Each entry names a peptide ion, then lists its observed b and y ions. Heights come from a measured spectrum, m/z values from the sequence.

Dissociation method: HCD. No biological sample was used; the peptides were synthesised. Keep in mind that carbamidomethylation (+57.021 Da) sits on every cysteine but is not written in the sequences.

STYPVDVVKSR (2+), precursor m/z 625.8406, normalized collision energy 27
175.119	2	y1
189.087	8	b2
262.151	2	y2
352.150	3	b3
352.208	1	y6 2+
390.246	4	y3
401.743	2	y7 2+
449.203	2	b4
450.269	99	y8 2+
489.314	6	y4
531.801	55	y9 2+
582.325	3	y10 2+
588.383	7	y5
703.410	17	y6
762.367	2	b7
802.478	10	y7
899.531	100	y8
1062.594	10	y9

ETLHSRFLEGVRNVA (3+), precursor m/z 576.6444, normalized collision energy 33
189.123	1	y2
231.098	11	b2
362.690	3	b6 2+
436.225	4	b7 2+
459.267	5	y4
481.241	2	b4
492.767	3	b8 2+
557.288	4	b9 2+
558.336	3	y5
580.830	10	y10 2+
615.357	27	y6
624.346	95	y11 2+
692.876	100	y12 2+
744.400	24	y7
749.418	41	y13 2+
770.405	3	b13 2+
799.942	10	y14 2+
857.484	4	y8
871.442	2	b7
1004.552	4	y9

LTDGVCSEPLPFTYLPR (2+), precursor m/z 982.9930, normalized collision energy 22
175.119	3	y1
215.139	2	b2
272.172	52	y2
330.166	2	b3
385.256	26	y3
387.187	6	b4
486.256	33	b5
548.319	10	y4
646.286	16	b6
649.367	14	y5
733.319	7	b7
740.369	5	y12 2+
789.903	2	y13 2+
796.435	3	y6
818.414	4	y14 2+
862.361	53	b8
875.927	8	y15 2+
893.488	68	y7
926.451	3	y16 2+
959.414	3	b9
1006.572	3	y8
1072.498	29	b10
1103.625	100	y9
1232.667	12	y10
1316.619	4	b12
1319.699	18	y11
1417.667	2	b13
1479.730	29	y12
1580.730	5	b14
1693.814	7	b15

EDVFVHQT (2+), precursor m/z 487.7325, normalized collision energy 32
120.066	25	y1
245.077	60	b2
248.124	29	y2
316.164	11	y5 2+
344.145	10	b3
385.183	100	y3
484.251	49	y4
631.320	79	y5
730.388	17	y6
845.415	4	y7

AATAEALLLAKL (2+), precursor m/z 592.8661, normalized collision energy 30
132.102	100	y1
143.081	48	b2
244.129	42	b3
260.197	82	y2
315.166	6	b4
331.234	55	y3
444.209	9	b5
444.318	55	y4
515.246	9	b6
557.348	32	y11 2+
557.402	23	y5
628.330	16	b7
670.486	33	y6
741.414	11	b8
741.523	65	y7
854.498	11	b9
870.566	98	y8
925.535	9	b10
941.603	63	y9
1042.651	45	y10

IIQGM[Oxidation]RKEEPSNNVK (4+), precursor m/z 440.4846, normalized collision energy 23
147.113	2	y1
227.175	8	b2
329.680	3	y6 2+
367.862	1	b9 3+
429.224	2	b11 3+
468.902	7	y12 3+
474.267	3	y4
511.588	100	y13 3+
549.282	89	y14 3+
551.290	2	b9 2+
561.299	1	y5
658.352	3	y6
702.849	2	y12 2+

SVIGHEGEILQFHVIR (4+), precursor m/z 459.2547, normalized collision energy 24
175.119	1	y1
187.108	12	b2
262.669	1	y4 2+
288.203	1	y2
336.203	1	y5 2+
387.271	2	y3
400.232	1	y6 2+
456.774	3	y7 2+
493.269	21	y12 3+
512.276	23	y13 3+
513.316	2	y8 2+
524.330	5	y4
549.970	100	y14 3+
582.993	3	y15 3+
606.348	7	y10 2+
670.870	7	y11 2+
671.399	10	y5
739.399	1	y12 2+
767.910	2	y13 2+
799.457	4	y6

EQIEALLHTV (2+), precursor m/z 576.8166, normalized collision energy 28
110.071	8	imm(H)
118.086	2	y1
219.134	10	y2
258.108	71	b2
291.684	2	y5 2+
356.193	61	y3
371.193	9	b3
448.266	11	y8 2+
469.277	32	y4
500.235	2	b4
571.272	3	b5
582.361	46	y5
653.398	79	y6
684.356	3	b6
782.441	100	y7
797.440	1	b7
895.525	81	y8
934.499	1	b8

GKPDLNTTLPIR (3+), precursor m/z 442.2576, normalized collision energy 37
175.119	39	y1
186.124	21	b2
193.132	14	y3 2+
288.203	13	y2
385.256	100	y3
398.203	5	b4
498.340	34	y4
511.287	4	b5
599.388	19	y5
625.330	3	b6
700.435	7	y6
726.378	2	b7
814.478	2	y7

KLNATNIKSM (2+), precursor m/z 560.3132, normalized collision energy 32
150.058	33	y1
237.090	67	y2
242.186	30	b2
356.229	10	b3
365.185	53	y3
427.266	10	b4
478.269	7	y4
485.788	43	b9 2+
528.314	17	b5
592.312	10	y5
642.357	43	b6
693.360	13	y6
755.441	100	b7
764.397	10	y7
878.440	33	y8
883.536	27	b8
991.524	17	y9

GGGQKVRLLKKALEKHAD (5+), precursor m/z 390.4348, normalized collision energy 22
115.050	39	b2
134.045	56	y1
205.082	33	y2
235.622	17	y4 2+
304.503	44	y8 3+
342.141	17	y3
346.557	6	b10 3+
356.685	11	y6 2+
384.896	11	y10 3+
389.256	100	b11 3+
392.203	72	y7 2+
398.743	17	b8 2+
412.935	6	b12 3+
450.630	6	b13 3+
455.285	72	b9 2+
456.251	56	y8 2+
470.236	17	y4
474.624	11	y12 3+
493.644	28	b14 3+
507.647	28	y13 3+
519.333	61	b10 2+
527.294	11	b6
536.342	17	b15 3+
550.346	33	y14 3+
599.278	22	y5
783.400	11	y7

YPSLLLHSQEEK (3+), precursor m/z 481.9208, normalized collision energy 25
147.113	3	y1
261.123	8	b2
276.155	6	y2
379.177	3	y6 2+
412.737	2	b7 2+
435.719	2	y7 2+
492.261	8	y8 2+
533.257	1	y4
548.803	9	y9 2+
584.803	4	b10 2+
592.320	54	y10 2+
620.289	10	y5
640.846	100	y11 2+
649.325	2	b11 2+
687.408	2	b6
757.348	10	y6
870.432	6	y7
983.516	3	y8